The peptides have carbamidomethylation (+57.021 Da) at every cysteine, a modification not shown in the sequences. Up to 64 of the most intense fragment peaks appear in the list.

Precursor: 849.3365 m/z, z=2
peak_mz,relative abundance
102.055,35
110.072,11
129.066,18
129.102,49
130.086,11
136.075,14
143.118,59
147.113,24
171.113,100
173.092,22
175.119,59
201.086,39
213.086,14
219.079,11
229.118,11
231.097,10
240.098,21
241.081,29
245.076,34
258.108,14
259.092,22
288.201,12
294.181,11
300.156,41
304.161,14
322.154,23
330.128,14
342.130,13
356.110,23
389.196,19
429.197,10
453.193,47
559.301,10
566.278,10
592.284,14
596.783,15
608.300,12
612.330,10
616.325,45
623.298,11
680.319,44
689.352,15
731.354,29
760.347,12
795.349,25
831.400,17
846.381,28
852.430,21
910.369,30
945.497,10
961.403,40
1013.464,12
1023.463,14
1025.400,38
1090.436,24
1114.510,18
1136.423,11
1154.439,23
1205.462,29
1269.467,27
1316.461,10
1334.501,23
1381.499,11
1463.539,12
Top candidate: VAEEDEDDDGGIMM[Oxidation]R
Reliability: fairly high
Not ruled out: VAEEDEDDDGGIM[Oxidation]MR, very low
Modifications: oxidation on M14
Chemical formula: C65H104N18O31S2
Theoretical neutral mass: 1696.6556 Da
Precursor mass error: +1.7 ppm
Cleavages seen: 13 of 14
Protein's organism: Homo sapiens
Measured neutral mass: 1696.658 Da
Residues the ladder does not order: V1-A2
Fragment annotation for the first candidate: 102.055 -> imm E | 143.118 -> a2 | 171.113 -> b2 | 175.119 -> y1 | 300.156 -> b3 | 322.154 -> y2 | 330.128 -> internal-AEE | 389.196 -> y3-CH4SO | 429.197 -> b4 | 453.193 -> y3 | 559.301 -> y5-CH4SO | 566.278 -> y4 | 616.325 -> y6-CH4SO | 623.298 -> y5 | 680.319 -> y6 | 731.354 -> y7-CH4SO | 795.349 -> y7 | 910.369 -> y8 | 961.403 -> y9-CH4SO | 1025.400 -> y9 | 1136.423 -> y10-H2O | 1154.439 -> y10 | 1269.467 -> y11

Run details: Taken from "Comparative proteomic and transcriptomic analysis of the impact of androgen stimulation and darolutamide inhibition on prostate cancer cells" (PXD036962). The material is from Homo sapiens. Experimental condition: strain: VCaP; material: prostate cancer cell line. Peptides were generated by digestion with trypsin. Tandem mass spectra were obtained on Q Exactive Plus by means of HCD fragmentation.